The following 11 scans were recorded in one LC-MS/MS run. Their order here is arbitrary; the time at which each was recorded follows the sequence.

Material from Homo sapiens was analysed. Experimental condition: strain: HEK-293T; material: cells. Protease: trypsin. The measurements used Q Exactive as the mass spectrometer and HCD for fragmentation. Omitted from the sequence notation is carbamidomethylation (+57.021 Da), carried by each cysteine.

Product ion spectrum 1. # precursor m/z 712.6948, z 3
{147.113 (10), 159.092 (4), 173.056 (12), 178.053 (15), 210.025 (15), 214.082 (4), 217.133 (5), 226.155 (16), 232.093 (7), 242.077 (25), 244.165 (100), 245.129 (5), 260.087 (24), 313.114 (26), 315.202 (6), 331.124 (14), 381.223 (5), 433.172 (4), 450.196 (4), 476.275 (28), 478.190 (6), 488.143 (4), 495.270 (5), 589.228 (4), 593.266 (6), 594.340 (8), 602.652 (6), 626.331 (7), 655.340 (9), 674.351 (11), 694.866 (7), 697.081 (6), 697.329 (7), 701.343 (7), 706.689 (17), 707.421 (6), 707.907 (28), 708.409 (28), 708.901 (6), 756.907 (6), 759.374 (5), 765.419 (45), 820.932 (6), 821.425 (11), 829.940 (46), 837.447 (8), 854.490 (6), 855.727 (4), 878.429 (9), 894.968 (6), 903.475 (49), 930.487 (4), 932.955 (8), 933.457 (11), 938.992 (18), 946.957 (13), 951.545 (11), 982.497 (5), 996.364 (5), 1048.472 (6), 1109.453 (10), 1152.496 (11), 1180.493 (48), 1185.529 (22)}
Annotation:
mz,ion
147.113,y1+
244.165,y2+
381.223,y3+
495.270,y4+
594.340,y5+
707.421,y6+
854.490,y7+
951.545,y8+
476.275,y8++
707.907,y12++
765.419,y13++
829.940,y14++
903.475,y15++
938.992,y16++
626.331,y16+++
655.340,y17+++
674.351,y18+++
173.056,b2+
260.087,b3+
331.124,b4+
478.190,b5+
1048.472,b10+
1185.529,b11+
593.266,b11++
878.429,b16++
946.957,b17++
226.155,y2-H2O+
756.907,y13-NH3++
820.932,y14-H2O++
821.425,y14-NH3++
894.968,y15-NH3++
930.487,y16-NH3++
242.077,b3-H2O+
313.114,b4-H2O+
589.228,b6-H2O+
232.093,a3+
450.196,a5+
706.689,precursor-H2O+++
217.133,int. PF-CO
245.129,int. PF
708.409,y12++ 13C
Best hit: DGSAFEDGLRHPFIVNHPK
Estimated confidence: 99%
RT: 46.3 min

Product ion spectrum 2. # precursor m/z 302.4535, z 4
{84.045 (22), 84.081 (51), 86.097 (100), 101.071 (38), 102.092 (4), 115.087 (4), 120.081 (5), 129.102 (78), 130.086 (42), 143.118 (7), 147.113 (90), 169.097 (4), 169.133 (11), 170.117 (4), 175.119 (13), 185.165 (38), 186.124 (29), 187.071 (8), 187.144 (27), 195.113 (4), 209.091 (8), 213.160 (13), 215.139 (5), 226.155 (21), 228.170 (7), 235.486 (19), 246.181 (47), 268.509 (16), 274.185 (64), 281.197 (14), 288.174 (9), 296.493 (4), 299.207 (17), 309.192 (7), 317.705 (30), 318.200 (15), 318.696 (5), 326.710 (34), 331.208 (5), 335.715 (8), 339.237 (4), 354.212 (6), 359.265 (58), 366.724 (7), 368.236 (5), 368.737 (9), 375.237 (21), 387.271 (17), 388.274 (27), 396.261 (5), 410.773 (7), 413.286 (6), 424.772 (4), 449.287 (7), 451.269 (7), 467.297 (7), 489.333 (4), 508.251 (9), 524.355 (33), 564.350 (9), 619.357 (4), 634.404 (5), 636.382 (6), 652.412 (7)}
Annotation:
mz,ion
147.113,y1+
246.181,y2+
359.265,y3+
186.124,b2+
299.207,b3+
396.261,b4+
524.355,b5+
652.412,b6+
326.710,b6++
375.237,b7++
424.772,b8++
129.102,y1-H2O+
130.086,y1-NH3+
228.170,y2-H2O+
169.097,b2-NH3+
281.197,b3-H2O+
634.404,b6-H2O+
317.705,b6-H2O++
318.200,b6-NH3++
366.724,b7-NH3++
185.165,int. VI-CO
213.160,int. VI
226.155,int. PK
339.237,int. KLP
354.212,int. PKQ
451.269,int. PKQP
467.297,int. LPKQ
84.045,imm(Q-NH3)
84.081,imm(K-NH3)
86.097,imm(L/I)
101.071,imm(Q)
Best hit: GKLPKQPVIVK
Estimated confidence: 99%
RT: 28.1 min

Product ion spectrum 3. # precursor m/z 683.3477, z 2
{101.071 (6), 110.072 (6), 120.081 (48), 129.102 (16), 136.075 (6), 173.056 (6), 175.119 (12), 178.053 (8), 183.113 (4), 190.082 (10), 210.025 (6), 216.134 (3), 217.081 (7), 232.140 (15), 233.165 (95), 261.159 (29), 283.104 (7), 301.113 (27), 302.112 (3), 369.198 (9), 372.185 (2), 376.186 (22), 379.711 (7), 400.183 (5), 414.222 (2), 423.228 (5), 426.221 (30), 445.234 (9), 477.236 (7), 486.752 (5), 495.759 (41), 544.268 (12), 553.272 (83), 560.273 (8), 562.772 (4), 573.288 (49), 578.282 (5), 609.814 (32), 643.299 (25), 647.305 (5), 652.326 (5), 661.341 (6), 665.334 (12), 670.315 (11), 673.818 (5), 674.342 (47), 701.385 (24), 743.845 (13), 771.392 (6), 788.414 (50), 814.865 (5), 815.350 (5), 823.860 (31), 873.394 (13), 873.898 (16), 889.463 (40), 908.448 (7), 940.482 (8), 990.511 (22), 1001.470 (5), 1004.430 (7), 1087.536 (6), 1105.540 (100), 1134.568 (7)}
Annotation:
mz,ion
175.119,y1+
232.140,y2+
369.198,y3+
426.221,y4+
573.288,y5+
701.385,y6+
788.414,y7+
889.463,y8+
445.234,y8++
990.511,y9+
495.759,y9++
1105.540,y10+
553.272,y10++
609.814,y11++
261.159,b2+
376.186,b3+
477.236,b4+
578.282,b5+
940.482,b8+
771.392,y7-NH3+
486.752,y9-H2O++
1087.536,y10-H2O+
544.268,y10-H2O++
560.273,b5-H2O+
647.305,b6-H2O+
233.165,a2+
674.342,precursor-H2O++
216.134,int. SK
217.081,int. DT
110.072,imm(H)
120.081,imm(F)
Best hit: FIDTTSKFGHGR
Estimated confidence: 99%
RT: 30.2 min

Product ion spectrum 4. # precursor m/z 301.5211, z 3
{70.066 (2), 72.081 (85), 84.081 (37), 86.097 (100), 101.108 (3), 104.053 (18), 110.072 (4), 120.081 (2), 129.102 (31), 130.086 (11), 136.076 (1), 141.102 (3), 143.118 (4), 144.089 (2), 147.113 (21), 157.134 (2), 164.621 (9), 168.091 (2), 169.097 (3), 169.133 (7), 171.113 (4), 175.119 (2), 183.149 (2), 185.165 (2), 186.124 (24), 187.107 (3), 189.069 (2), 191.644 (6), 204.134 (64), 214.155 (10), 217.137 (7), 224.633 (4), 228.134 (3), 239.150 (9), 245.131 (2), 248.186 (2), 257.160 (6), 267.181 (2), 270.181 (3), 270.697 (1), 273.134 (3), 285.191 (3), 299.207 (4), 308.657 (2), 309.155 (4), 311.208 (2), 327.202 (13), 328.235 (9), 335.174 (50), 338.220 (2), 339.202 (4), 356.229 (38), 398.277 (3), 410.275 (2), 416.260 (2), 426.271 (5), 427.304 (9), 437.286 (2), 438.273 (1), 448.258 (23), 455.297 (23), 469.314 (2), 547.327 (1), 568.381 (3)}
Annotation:
mz,ion
147.113,y1+
204.134,y2+
335.174,y3+
168.091,y3++
448.258,y4+
224.633,y4++
547.327,y5+
186.124,b2+
257.160,b3+
356.229,b4+
455.297,b5+
568.381,b6+
129.102,y1-H2O+
130.086,y1-NH3+
187.107,y2-NH3+
169.097,b2-NH3+
239.150,b3-H2O+
120.081,b3-H2O++
338.220,b4-H2O+
339.202,b4-NH3+
437.286,b5-H2O+
438.273,b5-NH3+
328.235,a4+
427.304,a5+
143.118,int. AV-CO
171.113,int. AV
189.069,int. MG
217.137,int. LM-CO
245.131,int. LM
270.181,int. AVV
299.207,int. KAV
398.277,int. KAVV
72.081,imm(V)
84.081,imm(K-NH3)
86.097,imm(L/I)
101.108,imm(K)
104.053,imm(M)
Best hit: GKAVVLMGK
Estimated confidence: 99%
RT: 27.0 min

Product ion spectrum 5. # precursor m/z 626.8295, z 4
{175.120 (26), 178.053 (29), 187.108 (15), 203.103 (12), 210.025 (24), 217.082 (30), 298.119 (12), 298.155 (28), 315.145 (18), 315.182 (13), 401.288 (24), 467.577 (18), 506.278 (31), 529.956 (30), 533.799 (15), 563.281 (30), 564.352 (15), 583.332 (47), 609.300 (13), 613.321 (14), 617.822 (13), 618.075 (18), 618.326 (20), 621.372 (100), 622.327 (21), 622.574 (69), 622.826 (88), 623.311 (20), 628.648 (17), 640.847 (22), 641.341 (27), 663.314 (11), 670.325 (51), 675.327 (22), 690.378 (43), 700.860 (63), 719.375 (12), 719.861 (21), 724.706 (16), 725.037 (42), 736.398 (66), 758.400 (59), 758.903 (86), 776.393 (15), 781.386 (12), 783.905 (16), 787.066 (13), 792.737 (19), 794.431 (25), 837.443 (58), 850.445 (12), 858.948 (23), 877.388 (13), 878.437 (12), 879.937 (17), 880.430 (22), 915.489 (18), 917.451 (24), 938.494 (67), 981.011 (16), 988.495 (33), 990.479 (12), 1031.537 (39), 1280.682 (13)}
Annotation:
mz,ion
175.120,y1+
401.288,y3+
564.352,y4+
621.372,y5+
736.398,y6+
837.443,y7+
938.494,y8+
533.799,y9++
583.332,y10++
1280.682,y11+
640.847,y11++
690.378,y12++
758.903,y13++
506.278,y13+++
794.431,y14++
529.956,y14+++
858.948,y15++
915.489,y16++
981.011,y17++
1031.537,y18++
792.737,y20+++
315.182,b2+
675.327,b5+
917.451,b7+
988.495,b8+
563.281,b9++
670.325,b11++
719.861,b12++
783.905,b13++
628.648,b16+++
719.375,y6-NH3+
850.445,y15-NH3++
298.155,b2-NH3+
622.327,precursor-H2O++++
622.574,precursor-NH3++++
203.103,int. TT
217.082,int. TD
315.145,int. WQ
622.826,precursor-NH3++++ 13C
Best hit: KWQTMIEAHVDVKTTDGYLLR
Estimated confidence: 99%
RT: 55.4 min

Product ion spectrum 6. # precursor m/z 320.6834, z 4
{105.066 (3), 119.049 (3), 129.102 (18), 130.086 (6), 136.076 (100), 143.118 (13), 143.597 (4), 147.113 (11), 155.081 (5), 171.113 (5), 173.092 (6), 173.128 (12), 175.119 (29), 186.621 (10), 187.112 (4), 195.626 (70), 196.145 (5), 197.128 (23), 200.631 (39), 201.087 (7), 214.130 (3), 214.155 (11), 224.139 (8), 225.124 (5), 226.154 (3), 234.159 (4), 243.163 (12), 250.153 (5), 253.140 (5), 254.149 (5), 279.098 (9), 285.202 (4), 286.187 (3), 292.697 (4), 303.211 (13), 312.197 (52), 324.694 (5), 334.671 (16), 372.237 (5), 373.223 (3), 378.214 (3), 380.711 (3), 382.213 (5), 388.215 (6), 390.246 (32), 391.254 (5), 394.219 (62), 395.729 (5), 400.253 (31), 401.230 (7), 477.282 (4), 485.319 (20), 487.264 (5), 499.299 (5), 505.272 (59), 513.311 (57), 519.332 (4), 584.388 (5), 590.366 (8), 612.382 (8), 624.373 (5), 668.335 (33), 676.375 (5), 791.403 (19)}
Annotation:
mz,ion
175.119,y1+
303.211,y2+
390.246,y3+
195.626,y3++
505.272,y4+
253.140,y4++
668.335,y5+
334.671,y5++
394.219,y10+++
499.299,b5+
250.153,b5++
612.382,b6+
286.187,y2-NH3+
143.597,y2-NH3++
372.237,y3-H2O+
373.223,y3-NH3+
186.621,y3-H2O++
187.112,y3-NH3++
487.264,y4-H2O+
129.102,a2+
285.202,a3+
584.388,a6+
214.130,int. GR
279.098,int. YD
136.076,imm(Y)
Best hit: VGRVSIYDSKR
Estimated confidence: 99%
RT: 25.1 min

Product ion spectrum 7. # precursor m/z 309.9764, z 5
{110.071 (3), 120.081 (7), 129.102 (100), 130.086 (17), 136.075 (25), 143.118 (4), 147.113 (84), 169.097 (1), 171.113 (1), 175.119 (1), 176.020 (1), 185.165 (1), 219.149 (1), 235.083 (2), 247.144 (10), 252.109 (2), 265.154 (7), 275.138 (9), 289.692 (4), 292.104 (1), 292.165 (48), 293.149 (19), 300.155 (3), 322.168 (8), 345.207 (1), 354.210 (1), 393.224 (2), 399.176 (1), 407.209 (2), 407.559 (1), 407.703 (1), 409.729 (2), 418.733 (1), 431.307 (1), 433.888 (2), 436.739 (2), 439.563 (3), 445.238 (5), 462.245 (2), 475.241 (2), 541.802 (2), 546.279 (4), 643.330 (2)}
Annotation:
mz,ion
147.113,y1+
431.307,y3+
289.692,y4++
354.210,y5++
418.733,y6++
541.802,y8++
445.238,y10+++
129.102,y1-H2O+
130.086,y1-NH3+
345.207,y5-H2O++
409.729,y6-H2O++
185.165,a2+
399.176,int. NHF
110.071,imm(H)
120.081,imm(F)
Best hit: LVNHFVEEFKRK
Estimated confidence: 99%
RT: 38.6 min

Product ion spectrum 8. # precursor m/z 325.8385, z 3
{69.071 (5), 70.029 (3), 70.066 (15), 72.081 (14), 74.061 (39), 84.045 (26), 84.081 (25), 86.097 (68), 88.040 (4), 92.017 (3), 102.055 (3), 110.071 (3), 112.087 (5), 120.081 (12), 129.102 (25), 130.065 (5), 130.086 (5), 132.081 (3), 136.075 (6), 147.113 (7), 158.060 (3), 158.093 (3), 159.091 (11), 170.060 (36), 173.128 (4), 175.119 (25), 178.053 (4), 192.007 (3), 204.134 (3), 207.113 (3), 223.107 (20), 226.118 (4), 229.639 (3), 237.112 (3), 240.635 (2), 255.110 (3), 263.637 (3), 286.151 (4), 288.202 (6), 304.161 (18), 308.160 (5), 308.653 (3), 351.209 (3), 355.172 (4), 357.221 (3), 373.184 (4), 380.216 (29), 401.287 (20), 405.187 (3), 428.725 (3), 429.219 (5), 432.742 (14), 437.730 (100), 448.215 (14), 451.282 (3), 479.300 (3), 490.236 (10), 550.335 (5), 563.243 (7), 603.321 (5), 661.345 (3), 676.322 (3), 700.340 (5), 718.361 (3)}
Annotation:
mz,ion
175.119,y1+
304.161,y2+
490.236,y3+
603.321,y4+
380.216,y5++
437.730,y6++
373.184,b3+
158.093,y1-NH3+
286.151,y2-H2O+
237.112,y3-NH3++
428.725,y6-H2O++
429.219,y6-NH3++
355.172,b3-H2O+
74.061,a1+
84.045,imm(E-H2O)
86.097,imm(L/I)
88.040,imm(D)
102.055,imm(E)
112.087,imm(R-NH3)
159.091,imm(W)
Best hit: TDRLWER
Estimated confidence: 99%
RT: 32.3 min

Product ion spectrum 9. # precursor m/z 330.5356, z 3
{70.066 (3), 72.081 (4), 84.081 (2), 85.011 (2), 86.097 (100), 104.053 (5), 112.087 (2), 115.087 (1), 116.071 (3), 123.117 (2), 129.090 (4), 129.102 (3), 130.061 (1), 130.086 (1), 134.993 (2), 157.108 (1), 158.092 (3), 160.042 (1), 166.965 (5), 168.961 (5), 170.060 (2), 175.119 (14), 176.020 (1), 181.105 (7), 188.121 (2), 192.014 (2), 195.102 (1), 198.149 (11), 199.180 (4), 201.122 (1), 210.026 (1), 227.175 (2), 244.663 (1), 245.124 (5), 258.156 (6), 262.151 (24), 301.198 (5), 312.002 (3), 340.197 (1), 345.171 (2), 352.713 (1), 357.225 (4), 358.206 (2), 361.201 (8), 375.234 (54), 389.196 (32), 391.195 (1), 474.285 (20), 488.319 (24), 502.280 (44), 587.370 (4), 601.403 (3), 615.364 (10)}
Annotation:
mz,ion
175.119,y1+
262.151,y2+
375.234,y3+
188.121,y3++
488.319,y4+
244.663,y4++
601.403,y5+
258.156,b2+
389.196,b3+
195.102,b3++
502.280,b4+
615.364,b5+
157.108,y1-H2O+
158.092,y1-NH3+
245.124,y2-NH3+
357.225,y3-H2O+
358.206,y3-NH3+
361.201,a3+
474.285,a4+
587.370,a5+
199.180,int. LL-CO
201.122,int. LS
227.175,int. LL
86.097,imm(L/I)
104.053,imm(M)
112.087,imm(R-NH3)
Best hit: RTMLLLSR
Estimated confidence: 99%
RT: 41.7 min

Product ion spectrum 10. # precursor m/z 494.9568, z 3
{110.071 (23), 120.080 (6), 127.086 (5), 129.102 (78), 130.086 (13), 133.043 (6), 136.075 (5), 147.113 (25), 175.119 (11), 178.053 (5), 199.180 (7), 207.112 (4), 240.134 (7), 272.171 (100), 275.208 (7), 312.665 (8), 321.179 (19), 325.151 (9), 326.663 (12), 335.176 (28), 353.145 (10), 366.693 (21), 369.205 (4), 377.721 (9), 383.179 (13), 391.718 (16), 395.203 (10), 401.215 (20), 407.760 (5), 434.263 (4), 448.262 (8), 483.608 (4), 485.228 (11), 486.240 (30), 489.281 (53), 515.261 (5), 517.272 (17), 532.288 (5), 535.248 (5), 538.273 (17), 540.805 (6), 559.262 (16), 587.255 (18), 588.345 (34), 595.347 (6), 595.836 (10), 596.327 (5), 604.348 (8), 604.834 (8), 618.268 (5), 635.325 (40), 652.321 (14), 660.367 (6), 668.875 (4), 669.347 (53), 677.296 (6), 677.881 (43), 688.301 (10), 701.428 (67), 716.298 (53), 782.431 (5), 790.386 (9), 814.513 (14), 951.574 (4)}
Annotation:
mz,ion
147.113,y1+
275.208,y2+
588.345,y5+
701.428,y6+
814.513,y7+
407.760,y7++
951.574,y8+
604.348,y10++
677.881,y11++
532.288,b4+
669.347,b5+
335.176,b5++
782.431,b6+
391.718,b6++
448.262,b7++
540.805,b9++
604.834,b10++
668.875,b11++
129.102,y1-H2O+
130.086,y1-NH3+
515.261,b4-NH3+
652.321,b5-NH3+
326.663,b5-NH3++
660.367,b11-NH3++
489.281,precursor-NH3+++
110.071,imm(H)
120.080,imm(F)
Best hit: KFQQHILGQQKK
Estimated confidence: 99%
RT: 21.5 min

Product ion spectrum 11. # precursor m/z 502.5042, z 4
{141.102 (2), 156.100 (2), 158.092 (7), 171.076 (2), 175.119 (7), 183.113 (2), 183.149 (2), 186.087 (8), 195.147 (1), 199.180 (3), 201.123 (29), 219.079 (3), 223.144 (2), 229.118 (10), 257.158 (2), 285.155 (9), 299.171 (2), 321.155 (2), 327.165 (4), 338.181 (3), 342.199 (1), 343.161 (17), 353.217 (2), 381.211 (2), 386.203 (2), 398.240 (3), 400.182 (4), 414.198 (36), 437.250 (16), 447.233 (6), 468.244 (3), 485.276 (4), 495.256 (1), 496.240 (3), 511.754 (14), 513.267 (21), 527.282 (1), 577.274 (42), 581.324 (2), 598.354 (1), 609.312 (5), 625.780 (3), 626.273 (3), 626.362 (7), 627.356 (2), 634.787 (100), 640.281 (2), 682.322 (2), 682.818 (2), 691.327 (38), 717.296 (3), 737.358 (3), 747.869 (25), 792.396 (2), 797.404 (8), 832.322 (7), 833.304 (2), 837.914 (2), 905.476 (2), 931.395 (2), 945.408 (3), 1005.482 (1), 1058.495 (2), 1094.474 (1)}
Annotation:
mz,ion
175.119,y1+
338.181,y2+
437.250,y3+
737.358,y6+
447.233,y7++
511.754,y8++
577.274,y9++
634.787,y10++
691.327,y11++
747.869,y12++
797.404,y13++
229.118,b2+
343.161,b3+
414.198,b4+
513.267,b5+
158.092,y1-NH3+
321.155,y2-NH3+
1005.482,y8-NH3+
625.780,y10-H2O++
626.273,y10-NH3++
682.322,y11-H2O++
682.818,y11-NH3++
495.256,b5-H2O+
496.240,b5-NH3+
201.123,a2+
386.203,a4+
186.087,int. NA
285.155,int. NAV
299.171,int. INA
342.199,int. LID
398.240,int. INAV
400.182,int. QGDV
Best hit: DINAVLIDMERQGDVYR
Estimated confidence: 99%
RT: 69.4 min